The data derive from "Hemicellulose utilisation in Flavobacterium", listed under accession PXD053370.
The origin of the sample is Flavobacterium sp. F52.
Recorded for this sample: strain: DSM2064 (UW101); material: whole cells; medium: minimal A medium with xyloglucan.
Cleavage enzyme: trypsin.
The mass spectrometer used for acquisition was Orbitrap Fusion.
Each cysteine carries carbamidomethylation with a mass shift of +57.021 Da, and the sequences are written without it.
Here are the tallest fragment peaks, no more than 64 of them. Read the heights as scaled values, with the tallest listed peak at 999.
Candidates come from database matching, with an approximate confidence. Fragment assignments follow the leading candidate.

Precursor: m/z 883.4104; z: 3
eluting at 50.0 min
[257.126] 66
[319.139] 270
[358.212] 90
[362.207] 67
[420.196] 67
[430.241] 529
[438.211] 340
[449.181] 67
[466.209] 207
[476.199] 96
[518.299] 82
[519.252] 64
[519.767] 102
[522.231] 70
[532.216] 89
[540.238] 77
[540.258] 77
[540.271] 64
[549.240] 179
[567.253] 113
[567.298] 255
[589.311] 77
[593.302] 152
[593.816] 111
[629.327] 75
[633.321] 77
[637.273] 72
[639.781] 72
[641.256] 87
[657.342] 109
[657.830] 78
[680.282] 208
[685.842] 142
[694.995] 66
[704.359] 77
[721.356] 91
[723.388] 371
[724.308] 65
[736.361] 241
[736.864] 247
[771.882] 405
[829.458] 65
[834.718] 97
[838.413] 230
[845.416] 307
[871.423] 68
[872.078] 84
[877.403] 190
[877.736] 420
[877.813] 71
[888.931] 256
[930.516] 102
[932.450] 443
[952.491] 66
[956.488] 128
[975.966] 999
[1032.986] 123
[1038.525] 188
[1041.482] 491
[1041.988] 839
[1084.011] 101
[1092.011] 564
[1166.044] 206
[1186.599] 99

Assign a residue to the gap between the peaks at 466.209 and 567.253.
They sit 101.044 apart, and that matches threonine (T) (residue mass 101.048).

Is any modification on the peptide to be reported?
No, there is none to report.

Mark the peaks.
- b3, 319.139
- y4, 430.241
- a4, 438.211
- b4-17, 449.181
- b4, 466.209
- y10^2+, 519.767
- b5-18, 549.240
- b5, 567.253
- y5, 567.298
- y11^2+, 593.302
- b6-18, 680.282
- y14^2+, 685.842
- y7, 723.388
- y15^2+, 736.361
- y15^2+ M+1, 736.864
- y16^2+, 771.882
- y8, 838.413
- y17^2+, 845.416
- p-18^3+, 877.403
- p-17^3+, 877.736
- y18^2+, 888.931
- y19^2+, 932.450
- y20^2+, 975.966
- y10, 1038.525
- y21^2+, 1041.482
- y21^2+ M+1, 1041.988
- y22^2+, 1092.011

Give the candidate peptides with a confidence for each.
FGNFTMSSSFATGGAFSLDGVHPSAR (very high)

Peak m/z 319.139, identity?
The peak at m/z 319.139 is the ion b3, which here means the first 3 residues (FGN), charge 1+.

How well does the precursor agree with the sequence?
Theoretical m/z 883.4115; mass error -1.2 ppm.